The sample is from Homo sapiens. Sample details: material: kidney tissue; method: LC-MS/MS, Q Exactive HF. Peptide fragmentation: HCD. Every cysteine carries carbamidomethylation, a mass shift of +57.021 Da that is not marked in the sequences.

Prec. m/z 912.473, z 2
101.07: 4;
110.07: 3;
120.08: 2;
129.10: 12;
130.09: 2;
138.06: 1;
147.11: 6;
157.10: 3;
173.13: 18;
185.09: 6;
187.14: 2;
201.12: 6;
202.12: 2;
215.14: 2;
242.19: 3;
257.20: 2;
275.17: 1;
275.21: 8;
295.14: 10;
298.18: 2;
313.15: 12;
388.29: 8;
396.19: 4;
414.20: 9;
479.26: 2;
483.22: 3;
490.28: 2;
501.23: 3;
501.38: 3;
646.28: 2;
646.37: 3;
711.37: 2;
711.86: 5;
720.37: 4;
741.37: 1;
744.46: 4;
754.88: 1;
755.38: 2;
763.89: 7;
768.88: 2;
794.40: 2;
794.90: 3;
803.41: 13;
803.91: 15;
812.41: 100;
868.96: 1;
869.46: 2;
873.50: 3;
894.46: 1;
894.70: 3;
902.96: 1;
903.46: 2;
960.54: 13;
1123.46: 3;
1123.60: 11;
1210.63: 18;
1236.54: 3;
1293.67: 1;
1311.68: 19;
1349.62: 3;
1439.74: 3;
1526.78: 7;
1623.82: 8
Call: SLPSQTSYSENEILKK
Reliability: 99%
Matched intensity: 86% | Protein: Uveal autoantigen with coiled-coil domains and ankyrin repeats (UACA, Q9BZF9) | Position in protein: 429-444 | Residues whose order the peaks leave open: N11-E12
What each peak is: y14++ = 812.41, y11 = 1311.68, y10 = 1210.63, a2 = 173.13, y14-NH3++ = 803.91, y14-H2O++ = 803.41, y8 = 960.54, internal-PSQ = 313.15, y1-H2O = 129.10, y9 = 1123.60, internal-PSQ-H2O = 295.14, internal-PSQT = 414.20, y2 = 275.21, y14 = 1623.82, y3 = 388.29, y13++ = 763.89, y13 = 1526.78, internal-PS = 185.09, b2 = 201.12, y1 = 147.11, y12-NH3++ = 711.86, y6 = 744.46, y12++ = 720.37, Q immonium = 101.07, internal-PS-CO = 157.10, y7 = 873.50, y4 = 501.38, y12 = 1439.74, internal-PSQTS = 501.23, internal-LK = 242.19, y1-NH3 = 130.09, y15++ isotope = 869.46, y2-H2O = 257.20, y12-H2O++ = 711.37, b3 = 298.18, y15++ = 868.96, y13-H2O++ = 754.88, y11-H2O = 1293.67